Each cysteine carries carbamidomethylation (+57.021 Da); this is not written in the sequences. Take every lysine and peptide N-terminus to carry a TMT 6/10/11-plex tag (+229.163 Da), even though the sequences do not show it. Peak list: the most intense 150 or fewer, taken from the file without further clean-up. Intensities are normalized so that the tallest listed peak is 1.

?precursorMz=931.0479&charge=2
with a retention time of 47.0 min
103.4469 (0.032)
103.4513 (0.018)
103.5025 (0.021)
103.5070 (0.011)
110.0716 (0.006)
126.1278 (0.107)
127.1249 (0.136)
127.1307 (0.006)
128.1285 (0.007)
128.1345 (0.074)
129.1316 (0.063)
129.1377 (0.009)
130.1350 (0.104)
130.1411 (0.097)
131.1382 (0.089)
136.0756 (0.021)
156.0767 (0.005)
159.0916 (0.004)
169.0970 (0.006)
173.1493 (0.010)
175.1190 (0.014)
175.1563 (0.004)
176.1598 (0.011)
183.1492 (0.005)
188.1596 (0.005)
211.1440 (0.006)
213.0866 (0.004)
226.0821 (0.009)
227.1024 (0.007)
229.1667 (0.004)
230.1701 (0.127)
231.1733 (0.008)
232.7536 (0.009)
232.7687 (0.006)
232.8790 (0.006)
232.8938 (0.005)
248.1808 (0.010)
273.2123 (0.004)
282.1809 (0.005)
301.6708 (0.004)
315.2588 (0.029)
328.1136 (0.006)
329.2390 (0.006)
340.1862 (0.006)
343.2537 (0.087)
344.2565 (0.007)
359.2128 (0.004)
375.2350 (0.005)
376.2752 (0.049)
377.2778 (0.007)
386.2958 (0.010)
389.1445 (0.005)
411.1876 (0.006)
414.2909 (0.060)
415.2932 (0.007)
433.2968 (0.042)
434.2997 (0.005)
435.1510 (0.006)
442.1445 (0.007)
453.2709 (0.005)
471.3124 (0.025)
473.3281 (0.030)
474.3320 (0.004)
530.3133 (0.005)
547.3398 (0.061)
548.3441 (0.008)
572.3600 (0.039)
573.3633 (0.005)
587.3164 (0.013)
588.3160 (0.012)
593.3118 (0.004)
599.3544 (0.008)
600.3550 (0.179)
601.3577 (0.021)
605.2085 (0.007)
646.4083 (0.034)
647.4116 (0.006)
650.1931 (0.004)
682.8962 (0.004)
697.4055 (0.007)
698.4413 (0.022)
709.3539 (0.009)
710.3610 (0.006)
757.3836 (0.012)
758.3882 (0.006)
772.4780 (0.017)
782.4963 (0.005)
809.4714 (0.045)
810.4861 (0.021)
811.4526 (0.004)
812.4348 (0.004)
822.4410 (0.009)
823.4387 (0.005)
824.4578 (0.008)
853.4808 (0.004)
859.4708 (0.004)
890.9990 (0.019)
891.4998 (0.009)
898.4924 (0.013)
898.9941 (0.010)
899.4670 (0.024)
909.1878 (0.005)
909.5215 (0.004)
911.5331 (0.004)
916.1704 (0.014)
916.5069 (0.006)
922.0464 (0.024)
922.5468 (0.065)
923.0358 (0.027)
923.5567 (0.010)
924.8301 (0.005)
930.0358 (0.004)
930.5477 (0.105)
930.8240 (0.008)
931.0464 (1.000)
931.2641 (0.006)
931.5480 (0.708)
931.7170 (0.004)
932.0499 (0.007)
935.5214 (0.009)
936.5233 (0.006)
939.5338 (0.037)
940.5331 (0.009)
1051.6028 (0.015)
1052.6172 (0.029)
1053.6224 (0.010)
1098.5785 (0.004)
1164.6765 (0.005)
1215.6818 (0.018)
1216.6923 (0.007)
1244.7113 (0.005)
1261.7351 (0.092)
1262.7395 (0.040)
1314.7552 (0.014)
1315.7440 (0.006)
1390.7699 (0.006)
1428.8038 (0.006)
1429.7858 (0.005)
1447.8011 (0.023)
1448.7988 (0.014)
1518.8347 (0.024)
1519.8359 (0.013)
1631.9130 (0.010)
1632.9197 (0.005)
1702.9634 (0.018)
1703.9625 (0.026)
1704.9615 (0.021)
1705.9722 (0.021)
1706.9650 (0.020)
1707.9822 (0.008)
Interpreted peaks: y(1) +K (376.2752); y(2) +G (433.2968); y(3) +N (547.3398); y(4) +V (646.4083); y(5) +Y (809.4714); y(6) +I (922.5468); y(7) +E (1051.6028); y(8) +L (1164.6765); y(9) +P (1261.7351); y(10) +E (1390.7699); y(11) +G (1447.8011); y(12) +A (1518.8347); b(1) +L (343.2537); b(2) +A (414.2909); b(3) +G (471.3124); b(4) +E (600.3550); b(5) +P (697.4055); b(6) +L (810.4861); b(7) +E (939.5338); b(8) +I (1052.6172); b(9) +Y (1215.6818); b(10) +V (1314.7552); b(11) +N (1428.8038); y(3)-NH3 (530.3133); y(6)-NH3 2+ (453.2709); y(9)-NH3 (1244.7113); y(11)-H2O (1429.7858); a(1) (315.2588); a(2) (386.2958); a(4) (572.3600); a(6) (782.4963); a(7) (911.5331); precursor-H2O 2+ (922.0464); precursor 2+ (931.0464); int PL-CO (183.1492); int PL (211.1440); int EP (227.1024); int EPL (340.1862); immonium Y (136.0756); whole tag (230.1701); reporter ion (126.1278); reporter ion (127.1249); reporter ion (127.1307); reporter ion (128.1285); reporter ion (128.1345); reporter ion (129.1316); reporter ion (129.1377); reporter ion (130.1350); reporter ion (130.1411); reporter ion (131.1382); whole tag 13C (231.1733); b(1) 13C (344.2565); y(1) 13C (377.2778); b(2) 13C (415.2932); y(2) 13C (434.2997); y(3) 13C (548.3441); a(4) 13C (573.3633); b(4) 13C (601.3577); y(4) 13C (647.4116); y(6) 13C (923.5567); precursor 2+ 13C (931.5480); precursor 2+ 13C2 (932.0499); b(7) 13C (940.5331); b(8) 13C (1053.6224); b(9) 13C (1216.6923); y(9) 13C (1262.7395); y(11) 13C (1448.7988); y(12) 13C (1519.8359)
Interpretation: LAGEPLEIYVNGK
Confidence in the match: confident
Next best: none in contention
PTMs: only the fixed ones
Monoisotopic mass: 1860.0762 Da
Error: +2.7 ppm
Matched intensity: 81%
Organism: Oceanidesulfovibrio marinus
Precursor neutral mass: 1860.081 Da
Residues the ladder does not order: none

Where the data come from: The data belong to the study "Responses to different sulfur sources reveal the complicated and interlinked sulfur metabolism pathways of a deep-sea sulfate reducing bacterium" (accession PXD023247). organism=Oceanidesulfovibrio marinus. Sample details: run type: fraction series; strain: CS1; material: cells. The protease used was trypsin. The fragmentation method was HCD, and the measurements were made on Q Exactive Plus.